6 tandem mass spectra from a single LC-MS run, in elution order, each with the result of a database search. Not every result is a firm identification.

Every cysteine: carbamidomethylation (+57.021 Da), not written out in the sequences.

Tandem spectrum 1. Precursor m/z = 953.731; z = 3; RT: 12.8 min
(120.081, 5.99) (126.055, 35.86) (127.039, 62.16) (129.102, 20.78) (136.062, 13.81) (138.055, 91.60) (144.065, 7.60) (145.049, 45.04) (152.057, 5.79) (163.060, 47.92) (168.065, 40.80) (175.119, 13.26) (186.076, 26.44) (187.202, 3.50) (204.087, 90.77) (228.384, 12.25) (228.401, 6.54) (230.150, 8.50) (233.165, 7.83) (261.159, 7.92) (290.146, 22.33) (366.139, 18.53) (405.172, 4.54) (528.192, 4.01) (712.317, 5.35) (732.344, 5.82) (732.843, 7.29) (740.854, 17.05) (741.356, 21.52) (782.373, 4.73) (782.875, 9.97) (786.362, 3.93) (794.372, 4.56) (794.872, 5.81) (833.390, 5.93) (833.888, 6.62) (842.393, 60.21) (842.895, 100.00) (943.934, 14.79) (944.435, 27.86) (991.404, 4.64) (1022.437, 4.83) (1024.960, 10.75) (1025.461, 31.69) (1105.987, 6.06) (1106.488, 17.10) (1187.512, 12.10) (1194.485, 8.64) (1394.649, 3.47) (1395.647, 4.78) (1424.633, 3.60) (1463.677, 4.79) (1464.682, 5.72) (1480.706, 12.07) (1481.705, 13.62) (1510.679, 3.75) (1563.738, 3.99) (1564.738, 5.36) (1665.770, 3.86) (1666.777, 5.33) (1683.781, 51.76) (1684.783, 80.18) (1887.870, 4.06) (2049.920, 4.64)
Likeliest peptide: FLTKGDN[Glycan:HexNAc2Hex6]NSVDDR
Match confidence: 90%
Order not shown by the fragments: F1-L2, T3-K4, G5-V10
Matched peaks:
(120.081, 5.99)(immonium F) (126.055, 35.86)(unknown) (127.039, 62.16)(unknown) (129.102, 20.78)(unknown) (136.062, 13.81)(unknown) (138.055, 91.60)(HexNAc fragment oxonium) (144.065, 7.60)(HexNAc fragment oxonium) (145.049, 45.04)(unknown) (152.057, 5.79)(unknown) (163.060, 47.92)(unknown) (168.065, 40.80)(HexNAc-2H2O oxonium) (175.119, 13.26)(y1) (186.076, 26.44)(HexNAc-H2O oxonium) (187.202, 3.50)(unknown) (204.087, 90.77)(HexNAc oxonium) (228.384, 12.25)(unknown) (228.401, 6.54)(unknown) (230.150, 8.50)(internal-TK) (233.165, 7.83)(a2) (261.159, 7.92)(b2) (290.146, 22.33)(y2) (366.139, 18.53)(HexHexNAc oxonium) (405.172, 4.54)(y3) (528.192, 4.01)(Hex2HexNAc oxonium) (712.317, 5.35)(unknown) (732.344, 5.82)(unknown) (732.843, 7.29)(unknown) (740.854, 17.05)(Y0(2+)) (741.356, 21.52)(Y0(2+) M+1) (782.373, 4.73)(unknown) (782.875, 9.97)(unknown) (786.362, 3.93)(unknown) (794.372, 4.56)(unknown) (794.872, 5.81)(unknown) (833.390, 5.93)(unknown) (833.888, 6.62)(unknown) (842.393, 60.21)(Y1(2+)) (842.895, 100.00)(Y1(2+) M+1) (943.934, 14.79)(Y2(2+)) (944.435, 27.86)(Y2(2+) M+1) (991.404, 4.64)(y9) (1022.437, 4.83)(unknown) (1024.960, 10.75)(Y3(2+)) (1025.461, 31.69)(unknown) (1105.987, 6.06)(Y4(2+)) (1106.488, 17.10)(unknown) (1187.512, 12.10)(unknown) (1194.485, 8.64)(unknown) (1394.649, 3.47)(unknown) (1395.647, 4.78)(unknown) (1424.633, 3.60)(unknown) (1463.677, 4.79)(unknown) (1464.682, 5.72)(unknown) (1480.706, 12.07)(Y0) (1481.705, 13.62)(Y0 M+1) (1510.679, 3.75)(unknown) (1563.738, 3.99)(unknown) (1564.738, 5.36)(unknown) (1665.770, 3.86)(unknown) (1666.777, 5.33)(unknown) (1683.781, 51.76)(Y1) (1684.783, 80.18)(Y1 M+1) (1887.870, 4.06)(unknown) (2049.920, 4.64)(unknown)

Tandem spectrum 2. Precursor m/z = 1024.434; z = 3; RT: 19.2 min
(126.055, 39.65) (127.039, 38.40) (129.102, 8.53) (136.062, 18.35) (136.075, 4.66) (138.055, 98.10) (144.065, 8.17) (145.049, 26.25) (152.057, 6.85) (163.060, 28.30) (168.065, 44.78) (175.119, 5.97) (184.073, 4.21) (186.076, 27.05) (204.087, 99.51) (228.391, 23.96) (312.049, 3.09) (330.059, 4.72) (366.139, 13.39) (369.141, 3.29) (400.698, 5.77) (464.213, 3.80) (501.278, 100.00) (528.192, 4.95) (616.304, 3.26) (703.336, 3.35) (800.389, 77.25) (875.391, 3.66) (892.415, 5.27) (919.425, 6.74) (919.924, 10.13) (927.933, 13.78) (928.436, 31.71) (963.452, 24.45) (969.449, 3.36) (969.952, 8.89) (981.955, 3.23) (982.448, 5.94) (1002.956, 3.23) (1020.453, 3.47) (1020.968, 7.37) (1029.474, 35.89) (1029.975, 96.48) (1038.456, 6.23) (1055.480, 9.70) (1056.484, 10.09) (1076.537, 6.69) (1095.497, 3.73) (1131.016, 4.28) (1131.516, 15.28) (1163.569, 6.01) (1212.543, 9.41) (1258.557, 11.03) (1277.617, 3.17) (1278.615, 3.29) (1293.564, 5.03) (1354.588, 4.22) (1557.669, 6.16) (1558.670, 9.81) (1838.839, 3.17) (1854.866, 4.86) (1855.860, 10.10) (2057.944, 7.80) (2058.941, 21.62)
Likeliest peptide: YGKDN[Glycan:HexNAc2Hex5]NSLYPSDPQTR
Match confidence: 90%
Order not shown by the fragments: Y1-D4, P13-T15
Matched peaks:
(126.055, 39.65)(unknown) (127.039, 38.40)(unknown) (129.102, 8.53)(unknown) (136.062, 18.35)(unknown) (136.075, 4.66)(immonium Y) (138.055, 98.10)(HexNAc fragment oxonium) (144.065, 8.17)(HexNAc fragment oxonium) (145.049, 26.25)(unknown) (152.057, 6.85)(unknown) (163.060, 28.30)(unknown) (168.065, 44.78)(HexNAc-2H2O oxonium) (175.119, 5.97)(y1) (184.073, 4.21)(unknown) (186.076, 27.05)(HexNAc-H2O oxonium) (204.087, 99.51)(HexNAc oxonium) (228.391, 23.96)(unknown) (312.049, 3.09)(unknown) (330.059, 4.72)(unknown) (366.139, 13.39)(HexHexNAc oxonium) (369.141, 3.29)(unknown) (400.698, 5.77)(y7(2+)) (464.213, 3.80)(b4) (501.278, 100.00)(y4) (528.192, 4.95)(Hex2HexNAc oxonium) (616.304, 3.26)(y5) (703.336, 3.35)(y6) (800.389, 77.25)(y7) (875.391, 3.66)(b8-NH3) (892.415, 5.27)(b8) (919.425, 6.74)(unknown) (919.924, 10.13)(unknown) (927.933, 13.78)(Y0(2+)) (928.436, 31.71)(unknown) (963.452, 24.45)(y8) (969.449, 3.36)(unknown) (969.952, 8.89)(unknown) (981.955, 3.23)(unknown) (982.448, 5.94)(unknown) (1002.956, 3.23)(unknown) (1020.453, 3.47)(unknown) (1020.968, 7.37)(unknown) (1029.474, 35.89)(Y1(2+)) (1029.975, 96.48)(unknown) (1038.456, 6.23)(b9-NH3) (1055.480, 9.70)(b9) (1056.484, 10.09)(b9 M+1) (1076.537, 6.69)(y9) (1095.497, 3.73)(unknown) (1131.016, 4.28)(Y2(2+)) (1131.516, 15.28)(unknown) (1163.569, 6.01)(y10) (1212.543, 9.41)(unknown) (1258.557, 11.03)(unknown) (1277.617, 3.17)(y11) (1278.615, 3.29)(y11 M+1) (1293.564, 5.03)(unknown) (1354.588, 4.22)(b12) (1557.669, 6.16)(unknown) (1558.670, 9.81)(unknown) (1838.839, 3.17)(unknown) (1854.866, 4.86)(Y0) (1855.860, 10.10)(Y0 M+1) (2057.944, 7.80)(Y1) (2058.941, 21.62)(unknown)

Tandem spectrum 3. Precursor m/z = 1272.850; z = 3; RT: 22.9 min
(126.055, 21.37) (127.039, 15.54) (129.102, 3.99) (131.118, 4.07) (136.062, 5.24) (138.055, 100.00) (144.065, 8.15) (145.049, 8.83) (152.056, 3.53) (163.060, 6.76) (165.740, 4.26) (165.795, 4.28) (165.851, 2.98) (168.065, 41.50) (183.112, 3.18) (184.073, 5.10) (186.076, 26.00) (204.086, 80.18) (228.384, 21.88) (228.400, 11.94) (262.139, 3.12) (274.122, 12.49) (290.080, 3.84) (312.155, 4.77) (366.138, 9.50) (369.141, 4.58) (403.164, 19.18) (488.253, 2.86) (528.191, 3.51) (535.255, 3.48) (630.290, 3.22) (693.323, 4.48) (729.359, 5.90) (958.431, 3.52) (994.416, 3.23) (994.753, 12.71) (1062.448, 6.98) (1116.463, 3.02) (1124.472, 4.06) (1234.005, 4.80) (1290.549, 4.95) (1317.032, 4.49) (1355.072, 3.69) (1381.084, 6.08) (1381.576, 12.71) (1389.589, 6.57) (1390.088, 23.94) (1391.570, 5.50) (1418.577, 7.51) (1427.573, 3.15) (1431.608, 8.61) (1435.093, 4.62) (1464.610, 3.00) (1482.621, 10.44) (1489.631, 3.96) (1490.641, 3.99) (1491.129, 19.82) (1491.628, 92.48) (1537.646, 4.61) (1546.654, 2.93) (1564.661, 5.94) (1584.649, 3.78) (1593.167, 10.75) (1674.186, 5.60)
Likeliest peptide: ICEINVNDCKQDACHNNGTCIDK, glycosylated (about 1038 Da of glycan, composition uncertain)
Match confidence: 90%
Matched peaks:
(126.055, 21.37)(unknown) (127.039, 15.54)(unknown) (129.102, 3.99)(y1-H2O) (131.118, 4.07)(unknown) (136.062, 5.24)(unknown) (138.055, 100.00)(HexNAc fragment oxonium) (144.065, 8.15)(HexNAc fragment oxonium) (145.049, 8.83)(unknown) (152.056, 3.53)(unknown) (163.060, 6.76)(unknown) (165.740, 4.26)(unknown) (165.795, 4.28)(unknown) (165.851, 2.98)(unknown) (168.065, 41.50)(HexNAc-2H2O oxonium) (183.112, 3.18)(unknown) (184.073, 5.10)(unknown) (186.076, 26.00)(HexNAc-H2O oxonium) (204.086, 80.18)(HexNAc oxonium) (228.384, 21.88)(unknown) (228.400, 11.94)(unknown) (262.139, 3.12)(y2) (274.122, 12.49)(b2) (290.080, 3.84)(internal-CE) (312.155, 4.77)(unknown) (366.138, 9.50)(HexHexNAc oxonium) (369.141, 4.58)(unknown) (403.164, 19.18)(b3) (488.253, 2.86)(unknown) (528.191, 3.51)(Hex2HexNAc oxonium) (535.255, 3.48)(y4) (630.290, 3.22)(b5) (693.323, 4.48)(y6) (729.359, 5.90)(b6) (958.431, 3.52)(b8) (994.416, 3.23)(Y1(3+)) (994.753, 12.71)(unknown) (1062.448, 6.98)(unknown) (1116.463, 3.02)(unknown) (1124.472, 4.06)(unknown) (1234.005, 4.80)(unknown) (1290.549, 4.95)(unknown) (1317.032, 4.49)(unknown) (1355.072, 3.69)(unknown) (1381.084, 6.08)(unknown) (1381.576, 12.71)(unknown) (1389.589, 6.57)(Y0(2+)) (1390.088, 23.94)(unknown) (1391.570, 5.50)(unknown) (1418.577, 7.51)(unknown) (1427.573, 3.15)(unknown) (1431.608, 8.61)(unknown) (1435.093, 4.62)(unknown) (1464.610, 3.00)(unknown) (1482.621, 10.44)(unknown) (1489.631, 3.96)(b12) (1490.641, 3.99)(b12 M+1) (1491.129, 19.82)(Y1(2+)) (1491.628, 92.48)(unknown) (1537.646, 4.61)(unknown) (1546.654, 2.93)(unknown) (1564.661, 5.94)(unknown) (1584.649, 3.78)(unknown) (1593.167, 10.75)(unknown) (1674.186, 5.60)(unknown)

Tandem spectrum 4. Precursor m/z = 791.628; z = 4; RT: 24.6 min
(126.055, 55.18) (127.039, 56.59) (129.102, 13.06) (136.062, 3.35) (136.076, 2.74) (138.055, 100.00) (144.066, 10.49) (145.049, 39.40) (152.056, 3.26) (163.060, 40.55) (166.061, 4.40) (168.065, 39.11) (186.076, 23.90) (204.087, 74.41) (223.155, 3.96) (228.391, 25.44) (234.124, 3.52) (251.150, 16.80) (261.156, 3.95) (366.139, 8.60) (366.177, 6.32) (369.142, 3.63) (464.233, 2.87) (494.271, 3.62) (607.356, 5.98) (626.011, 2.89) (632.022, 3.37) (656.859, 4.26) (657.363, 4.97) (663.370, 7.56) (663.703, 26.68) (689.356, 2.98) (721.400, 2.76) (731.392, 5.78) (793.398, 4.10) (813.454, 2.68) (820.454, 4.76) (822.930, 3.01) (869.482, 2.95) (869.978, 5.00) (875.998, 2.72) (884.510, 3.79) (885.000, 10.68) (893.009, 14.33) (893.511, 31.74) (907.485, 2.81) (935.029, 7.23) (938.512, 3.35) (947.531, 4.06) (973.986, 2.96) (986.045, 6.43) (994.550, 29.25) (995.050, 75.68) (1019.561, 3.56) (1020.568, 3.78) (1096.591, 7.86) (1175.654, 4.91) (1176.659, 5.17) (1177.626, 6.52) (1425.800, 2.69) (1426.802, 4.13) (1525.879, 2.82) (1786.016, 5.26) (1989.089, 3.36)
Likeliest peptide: LHDKINGQIGVHIVN[Glycan:HexNAc2Hex6]K
Match confidence: 90%
Order not shown by the fragments: L1-H2, G7-I9, G10-V11, N15-K16
Matched peaks:
(126.055, 55.18)(unknown) (127.039, 56.59)(unknown) (129.102, 13.06)(y1-H2O) (136.062, 3.35)(unknown) (136.076, 2.74)(unknown) (138.055, 100.00)(HexNAc fragment oxonium) (144.066, 10.49)(HexNAc fragment oxonium) (145.049, 39.40)(unknown) (152.056, 3.26)(unknown) (163.060, 40.55)(unknown) (166.061, 4.40)(unknown) (168.065, 39.11)(HexNAc-2H2O oxonium) (186.076, 23.90)(HexNAc-H2O oxonium) (204.087, 74.41)(HexNAc oxonium) (223.155, 3.96)(a2) (228.391, 25.44)(unknown) (234.124, 3.52)(unknown) (251.150, 16.80)(b2) (261.156, 3.95)(y2) (366.139, 8.60)(HexHexNAc oxonium) (366.177, 6.32)(b3) (369.142, 3.63)(unknown) (464.233, 2.87)(unknown) (494.271, 3.62)(b4) (607.356, 5.98)(b5) (626.011, 2.89)(unknown) (632.022, 3.37)(unknown) (656.859, 4.26)(b12(2+)) (657.363, 4.97)(b12(2+) M+1) (663.370, 7.56)(Y1(3+)) (663.703, 26.68)(unknown) (689.356, 2.98)(unknown) (721.400, 2.76)(b6) (731.392, 5.78)(unknown) (793.398, 4.10)(unknown) (813.454, 2.68)(unknown) (820.454, 4.76)(unknown) (822.930, 3.01)(unknown) (869.482, 2.95)(unknown) (869.978, 5.00)(unknown) (875.998, 2.72)(unknown) (884.510, 3.79)(unknown) (885.000, 10.68)(unknown) (893.009, 14.33)(Y0(2+)) (893.511, 31.74)(unknown) (907.485, 2.81)(unknown) (935.029, 7.23)(unknown) (938.512, 3.35)(unknown) (947.531, 4.06)(unknown) (973.986, 2.96)(unknown) (986.045, 6.43)(unknown) (994.550, 29.25)(Y1(2+)) (995.050, 75.68)(unknown) (1019.561, 3.56)(b9) (1020.568, 3.78)(b9 M+1) (1096.591, 7.86)(unknown) (1175.654, 4.91)(b11) (1176.659, 5.17)(b11 M+1) (1177.626, 6.52)(unknown) (1425.800, 2.69)(b13) (1426.802, 4.13)(b13 M+1) (1525.879, 2.82)(unknown) (1786.016, 5.26)(unknown) (1989.089, 3.36)(unknown)

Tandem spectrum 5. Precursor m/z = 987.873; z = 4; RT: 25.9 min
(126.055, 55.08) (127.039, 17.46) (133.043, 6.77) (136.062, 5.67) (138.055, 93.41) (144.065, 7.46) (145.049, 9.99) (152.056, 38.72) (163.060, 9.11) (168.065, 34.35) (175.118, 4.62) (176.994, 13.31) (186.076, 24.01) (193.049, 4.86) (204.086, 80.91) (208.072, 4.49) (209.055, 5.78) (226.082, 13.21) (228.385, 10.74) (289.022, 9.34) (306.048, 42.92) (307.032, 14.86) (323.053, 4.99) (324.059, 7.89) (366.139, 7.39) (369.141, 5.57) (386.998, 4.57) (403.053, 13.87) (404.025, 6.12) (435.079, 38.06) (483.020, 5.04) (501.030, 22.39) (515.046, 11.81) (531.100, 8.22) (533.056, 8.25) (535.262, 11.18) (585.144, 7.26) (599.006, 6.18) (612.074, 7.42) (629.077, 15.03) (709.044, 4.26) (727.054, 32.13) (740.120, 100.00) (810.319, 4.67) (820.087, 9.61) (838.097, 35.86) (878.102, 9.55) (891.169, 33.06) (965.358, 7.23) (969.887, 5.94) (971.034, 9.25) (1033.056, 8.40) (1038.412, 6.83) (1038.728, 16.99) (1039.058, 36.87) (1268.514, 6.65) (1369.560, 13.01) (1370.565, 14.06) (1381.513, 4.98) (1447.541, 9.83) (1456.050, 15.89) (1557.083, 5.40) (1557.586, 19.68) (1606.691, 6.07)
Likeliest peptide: no reliable match

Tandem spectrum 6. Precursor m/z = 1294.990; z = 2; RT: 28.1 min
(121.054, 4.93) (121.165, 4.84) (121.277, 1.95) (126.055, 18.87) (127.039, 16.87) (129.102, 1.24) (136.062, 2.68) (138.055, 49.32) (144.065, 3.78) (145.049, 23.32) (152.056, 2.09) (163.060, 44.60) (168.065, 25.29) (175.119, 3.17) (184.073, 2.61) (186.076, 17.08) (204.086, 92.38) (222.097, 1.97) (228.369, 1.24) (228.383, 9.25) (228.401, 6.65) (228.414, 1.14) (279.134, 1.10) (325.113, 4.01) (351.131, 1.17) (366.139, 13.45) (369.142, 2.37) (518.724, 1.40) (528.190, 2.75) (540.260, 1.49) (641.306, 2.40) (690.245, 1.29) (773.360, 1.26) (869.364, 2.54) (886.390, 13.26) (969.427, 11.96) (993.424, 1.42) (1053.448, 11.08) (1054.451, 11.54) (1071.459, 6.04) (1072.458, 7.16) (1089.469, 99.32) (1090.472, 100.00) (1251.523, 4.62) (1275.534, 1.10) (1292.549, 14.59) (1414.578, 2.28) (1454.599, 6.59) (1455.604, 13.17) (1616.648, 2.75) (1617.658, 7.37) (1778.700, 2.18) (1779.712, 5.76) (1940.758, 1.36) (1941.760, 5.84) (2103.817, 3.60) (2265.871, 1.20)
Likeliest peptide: N[Glycan:HexNAc2Hex8]MTSMFR
Match confidence: 90%
Order not shown by the fragments: N1-M2, S4-F6
Matched peaks:
(121.054, 4.93)(unknown) (121.165, 4.84)(unknown) (121.277, 1.95)(unknown) (126.055, 18.87)(unknown) (127.039, 16.87)(unknown) (129.102, 1.24)(unknown) (136.062, 2.68)(unknown) (138.055, 49.32)(HexNAc fragment oxonium) (144.065, 3.78)(HexNAc fragment oxonium) (145.049, 23.32)(unknown) (152.056, 2.09)(unknown) (163.060, 44.60)(unknown) (168.065, 25.29)(HexNAc-2H2O oxonium) (175.119, 3.17)(y1) (184.073, 2.61)(unknown) (186.076, 17.08)(HexNAc-H2O oxonium) (204.086, 92.38)(HexNAc oxonium) (222.097, 1.97)(unknown) (228.369, 1.24)(unknown) (228.383, 9.25)(unknown) (228.401, 6.65)(unknown) (228.414, 1.14)(unknown) (279.134, 1.10)(unknown) (325.113, 4.01)(unknown) (351.131, 1.17)(unknown) (366.139, 13.45)(HexHexNAc oxonium) (369.142, 2.37)(unknown) (518.724, 1.40)(unknown) (528.190, 2.75)(Hex2HexNAc oxonium) (540.260, 1.49)(y4) (641.306, 2.40)(y5) (690.245, 1.29)(unknown) (773.360, 1.26)(unknown) (869.364, 2.54)(unknown) (886.390, 13.26)(Y0) (969.427, 11.96)(unknown) (993.424, 1.42)(unknown) (1053.448, 11.08)(unknown) (1054.451, 11.54)(unknown) (1071.459, 6.04)(unknown) (1072.458, 7.16)(unknown) (1089.469, 99.32)(Y1) (1090.472, 100.00)(Y1 M+1) (1251.523, 4.62)(unknown) (1275.534, 1.10)(unknown) (1292.549, 14.59)(Y2) (1414.578, 2.28)(unknown) (1454.599, 6.59)(Y3) (1455.604, 13.17)(unknown) (1616.648, 2.75)(Y4) (1617.658, 7.37)(unknown) (1778.700, 2.18)(Y5) (1779.712, 5.76)(unknown) (1940.758, 1.36)(unknown) (1941.760, 5.84)(unknown) (2103.817, 3.60)(unknown) (2265.871, 1.20)(unknown)

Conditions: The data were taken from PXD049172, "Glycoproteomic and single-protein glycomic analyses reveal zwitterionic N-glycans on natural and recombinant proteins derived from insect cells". The study's record names Spodoptera frugiperda and Trichoplusia ni. Qualitative glycoproteomic survey of the native N-glycoproteome of insect cell lines used for recombinant protein production, looking for non-human glycan features such as phosphorylcholine and glucuronic acid. Whole-cell tryptic digests were enriched for glycopeptides by ion-pairing HILIC, and individual fractions were analysed by LC-MS/MS. These runs are fractions of a single pooled Sf9 sample. The sample: strain: Sf9; material: whole cell lysate; medium: IPL-41 medium without additives; time: 4 days; extract: tryptic glycopeptides, IP-HILIC enriched; fraction: IP-HILIC fraction 35. The protease here was trypsin. What were the spectra measured on? Orbitrap Exploris 480.